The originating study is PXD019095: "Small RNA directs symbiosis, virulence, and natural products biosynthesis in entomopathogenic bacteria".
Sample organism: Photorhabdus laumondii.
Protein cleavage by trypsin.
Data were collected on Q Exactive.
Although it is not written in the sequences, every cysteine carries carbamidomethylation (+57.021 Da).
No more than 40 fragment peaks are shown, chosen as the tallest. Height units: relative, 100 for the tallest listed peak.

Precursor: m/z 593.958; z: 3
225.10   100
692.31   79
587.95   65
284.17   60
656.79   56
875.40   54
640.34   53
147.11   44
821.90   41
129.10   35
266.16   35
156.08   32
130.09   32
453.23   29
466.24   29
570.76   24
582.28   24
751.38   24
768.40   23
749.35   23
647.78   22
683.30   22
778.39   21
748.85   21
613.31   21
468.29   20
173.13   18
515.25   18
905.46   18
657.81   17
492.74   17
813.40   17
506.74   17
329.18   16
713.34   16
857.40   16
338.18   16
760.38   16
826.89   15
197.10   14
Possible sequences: {"HSIQFFDHQGDALHK": "99%"}
Modifications: none
Molecular formula: C80H114N24O23
Calculated mass: 1778.8489 Da
Intensity explained: 90%
Order not shown by the fragments: G10-D11
Explained peaks: 129.10 = y1-18, 130.09 = y1-17, 147.11 = y1, 197.10 = a2, 225.10 = b2, 266.16 = y2-18, 284.17 = y2, 329.18 = internal SIQ, 338.18 = b3, 453.23 = y8(2+), 466.24 = b4, 468.29 = y4, 506.74 = b8(2+), 570.76 = b9(2+), 587.95 = precursor-18(3+), 613.31 = b5, 640.34 = y6, 647.78 = b11-18(2+), 656.79 = b11(2+), 657.81 = y11(2+), 683.30 = b12-18(2+), 692.31 = b12(2+), 713.34 = y12-17(2+), 748.85 = b13(2+), 749.35 = b13(2+)+i, 751.38 = y7-17, 760.38 = b6, 768.40 = y7, 778.39 = y13(2+), 813.40 = y14-17(2+), 821.90 = y14(2+), 857.40 = b7-18, 875.40 = b7, 905.46 = y8